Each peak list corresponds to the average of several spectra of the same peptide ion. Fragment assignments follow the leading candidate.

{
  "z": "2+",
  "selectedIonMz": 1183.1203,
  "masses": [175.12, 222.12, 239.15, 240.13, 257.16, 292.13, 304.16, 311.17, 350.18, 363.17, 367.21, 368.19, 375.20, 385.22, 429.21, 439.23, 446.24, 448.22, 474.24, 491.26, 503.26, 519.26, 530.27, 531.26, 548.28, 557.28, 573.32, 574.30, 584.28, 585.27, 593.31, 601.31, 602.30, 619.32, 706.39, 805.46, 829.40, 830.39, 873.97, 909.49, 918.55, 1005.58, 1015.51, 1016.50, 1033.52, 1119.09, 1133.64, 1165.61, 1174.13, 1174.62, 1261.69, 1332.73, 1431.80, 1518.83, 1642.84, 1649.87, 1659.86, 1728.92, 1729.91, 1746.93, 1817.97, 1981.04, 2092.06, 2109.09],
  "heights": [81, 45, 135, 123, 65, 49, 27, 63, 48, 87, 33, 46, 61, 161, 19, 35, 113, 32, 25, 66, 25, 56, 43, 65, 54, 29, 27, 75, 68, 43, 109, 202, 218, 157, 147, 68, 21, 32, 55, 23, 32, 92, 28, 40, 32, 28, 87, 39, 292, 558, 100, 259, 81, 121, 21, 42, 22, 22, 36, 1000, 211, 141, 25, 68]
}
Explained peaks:
175.12,y1+ +R
304.16,y2+ +E
375.20,y3+ +A
446.24,y4+ +A
593.31,y5+ +F
706.39,y6+ +L
805.46,y7+ +V
918.55,y8+ +L
1005.58,y9+ +S
1133.64,y10+ +Q
1261.69,y11+ +Q
1332.73,y12+ +A
1431.80,y13+ +V
1518.83,y14+ +S
1649.87,y15+ +M
1746.93,y16+ +P
873.97,y16++
1817.97,y17+ +A
909.49,y17++
1981.04,y18+ +Y
2109.09,y19+ +Q
1119.09,y20++ +K
257.16,b2+ +QK
385.22,b3+ +Q
548.28,b4+ +Y
619.32,b5+ +A
1033.52,b9+
1659.86,b15+
429.21,y4-NH3+
1728.92,y16-H2O+
1729.91,y16-NH3+
2092.06,y19-NH3+
239.15,b2-H2O+
240.13,b2-NH3+
367.21,b3-H2O+
368.19,b3-NH3+
530.27,b4-H2O+
531.26,b4-NH3+
601.31,b5-H2O+
602.30,b5-NH3+
829.40,b7-H2O+
830.39,b7-NH3+
1015.51,b9-H2O+
1016.50,b9-NH3+
1642.84,b15-NH3+
1174.13,precursor-H2O++
1174.62,precursor-NH3++
292.13,int. QY
363.17,int. QYA
491.26,int. KQYA
Candidates:
1. QKQYAPMSVAQQSLVLFAAER | almost certain, 99%
Molecular formula: C105H169N29O31S; Calculated monoisotopic mass: 2364.2260 Da; Matched intensity: 90%; Backbone bonds with an ion: 20 of 20; From protein: ATP synthase subunit alpha (atpA, P0ABB0); Protein positions: 433-453; Order taken from the database: none

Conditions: The sample is from Escherichia coli. Fragmentation used: HCD.